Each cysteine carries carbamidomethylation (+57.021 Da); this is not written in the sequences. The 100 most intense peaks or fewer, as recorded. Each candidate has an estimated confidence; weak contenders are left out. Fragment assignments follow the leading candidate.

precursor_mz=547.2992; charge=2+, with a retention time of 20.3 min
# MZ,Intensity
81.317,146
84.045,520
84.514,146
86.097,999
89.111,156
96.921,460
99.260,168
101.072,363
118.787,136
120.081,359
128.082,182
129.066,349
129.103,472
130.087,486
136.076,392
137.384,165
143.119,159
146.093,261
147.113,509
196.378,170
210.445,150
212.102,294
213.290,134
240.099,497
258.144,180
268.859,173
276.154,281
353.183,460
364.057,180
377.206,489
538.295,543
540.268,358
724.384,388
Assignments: 147.113 = y_1 +K, 276.154 = y_2 +E, 377.206 = y_3 +T, 540.268 = y_4 +Y, 724.384 = y_6 +AL, 129.103 = y_1-H2O, 130.087 = y_1-NH3, 258.144 = y_2-H2O, 240.099 = b_2-NH3, 353.183 = b_3-NH3, 101.072 = a_1, 538.295 = p-H2O 2+, 84.045 = imm E-H2O, 86.097 = imm L/I, 136.076 = imm Y
Best hit: QQLALYTEK, very high, 99%
PTMs: none; Formula: C49H80N12O16; Calculated monoisotopic mass: 1092.5815 Da; Explained intensity: 65%; Bond coverage: 5 of 8; Source protein: Alpha-taxilin (TXLNA, P40222); Neutral mass: 1092.584 Da

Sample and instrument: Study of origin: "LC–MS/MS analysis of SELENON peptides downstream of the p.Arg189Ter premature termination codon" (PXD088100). Biological source: Homo sapiens. Sample details: strain: HEK293; material: cultured cells; genotype: expressing SELENON R189* nonsense variant (FLAG-tagged); treatment: sodium selenite; dose: 1 µM; extract: FLAG immunoprecipitation, gel-separated. The protein sample was treated with trypsin for digestion. MS2 spectra: HCD, acquired on Q Exactive.